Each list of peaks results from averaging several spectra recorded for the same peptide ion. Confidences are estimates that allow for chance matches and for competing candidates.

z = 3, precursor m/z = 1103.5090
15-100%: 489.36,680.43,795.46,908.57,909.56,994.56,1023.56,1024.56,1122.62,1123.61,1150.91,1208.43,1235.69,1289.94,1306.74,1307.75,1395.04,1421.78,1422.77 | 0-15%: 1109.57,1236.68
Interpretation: DSM(+15.99)GNPLYDPNRNPSNVDALVDLDYLNDR 0.90
Elemental formula: C139H214N40O52S
Calculated monoisotopic mass: 3307.5051 Da
Bonds covered: 12 of 28
Matched peaks: 680.43 (y5) | 795.46 (y6) | 908.57 (y7) | 909.56 (y7 13C) | 1023.56 (y8) | 1024.56 (y8 13C) | 1122.62 (y9) | 1123.61 (y9 13C) | 1150.91 (y20++) | 1208.43 (y21++) | 1235.69 (y10) | 1236.68 (y10 13C) | 1289.94 (y22++) | 1306.74 (y11) | 1307.75 (y11 13C) | 1395.04 (y24++) | 1421.78 (y12) | 1422.77 (y12 13C)

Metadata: The analysed material came from Zea mays. Fragmentation: HCD. Fragment m/z values are accurate only to about 0.5.